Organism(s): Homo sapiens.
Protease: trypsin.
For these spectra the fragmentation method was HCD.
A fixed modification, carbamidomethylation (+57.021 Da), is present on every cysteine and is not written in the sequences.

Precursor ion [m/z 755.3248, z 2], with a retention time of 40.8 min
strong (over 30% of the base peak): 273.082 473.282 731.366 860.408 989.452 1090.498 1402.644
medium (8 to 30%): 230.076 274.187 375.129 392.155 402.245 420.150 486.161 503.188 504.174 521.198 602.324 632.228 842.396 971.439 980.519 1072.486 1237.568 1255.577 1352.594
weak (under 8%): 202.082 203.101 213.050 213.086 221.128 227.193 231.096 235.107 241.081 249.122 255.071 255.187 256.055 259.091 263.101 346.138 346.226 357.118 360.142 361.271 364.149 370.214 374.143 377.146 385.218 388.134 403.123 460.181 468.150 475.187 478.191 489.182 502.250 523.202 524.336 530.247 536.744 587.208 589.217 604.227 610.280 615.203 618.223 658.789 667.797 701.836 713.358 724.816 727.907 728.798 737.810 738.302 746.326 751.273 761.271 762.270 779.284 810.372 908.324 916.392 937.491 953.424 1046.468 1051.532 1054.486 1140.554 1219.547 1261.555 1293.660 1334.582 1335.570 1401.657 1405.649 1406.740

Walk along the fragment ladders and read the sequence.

Neutral mass 1508.635 Da (precursor m/z 755.3248, 2+).

Beginning at water plus a proton (19.018), read the y ions from the C-terminus:
y2 274.187: +255.169 = a mass that would fit R + V
y3 402.245: +128.058 = Q
y4 473.282: +71.037 = A
y5 602.324: +129.042 = E
y6 731.366: +129.042 = E
y7 860.408: +129.042 = E
y8 989.452: +129.044 = E
y9 1090.498: +101.046 = T
y10 1237.568: +147.070 = F
y11 1352.594: +115.026 = D
MH+ minus the last y ion: 157.05 = N with the terminal +43.01

Series: b; read from: N-terminus; start: a proton (1.007):
b(n) 273.082: +272.075 = a gap, left open
b(n) 420.150: +147.068 = F
b(n) 521.198: +101.048 = T
b(n) 779.284: +258.086 = perhaps E + E
b(n) 908.324: +129.040 = E

Together the steps give (+43.01)-NDFTEEEEAQ{255.169}, with each open stretch written as its mass.

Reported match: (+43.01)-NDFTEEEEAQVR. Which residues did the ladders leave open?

VR accounts for the 255.169 gap (calc. 255.170).
Whole peptide: calculated 1508.638 Da, measured 1508.635.

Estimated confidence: near certain, 99%
Peak annotations:
274.187	y2 +VR
402.245	y3 +Q
473.282	y4 +A
602.324	y5 +E
731.366	y6 +E
860.408	y7 +E
989.452	y8 +E
1090.498	y9 +T
1237.568	y10 +F
1352.594	y11 +D
273.082	b2 +(+43.01)-ND
420.150	b3 +F
521.198	b4 +T
779.284	b6 +EE
908.324	b7 +E
385.218	y3-17
713.358	y6-18
842.396	y7-18
971.439	y8-18
1072.486	y9-18
536.744	y9-18^2
1219.547	y10-18
610.280	y10-18^2
1334.582	y11-18
1335.570	y11-17
667.797	y11-18^2
255.071	b2-18
256.055	b2-17
403.123	b3-17
503.188	b4-18
504.174	b4-17
632.228	b5-18
761.271	b6-18
392.155	a3
746.326	p-18^2
203.101	TE-28 internal
213.086	TE-18 internal
221.128	FT-28 internal
231.096	TE internal
235.107	DF-28 internal
241.081	EE-18 internal
249.122	FT internal
259.091	EE internal
263.101	DF internal
346.138	DFT-18 internal
364.149	DFT internal
388.134	EEE internal
489.182	TEEE internal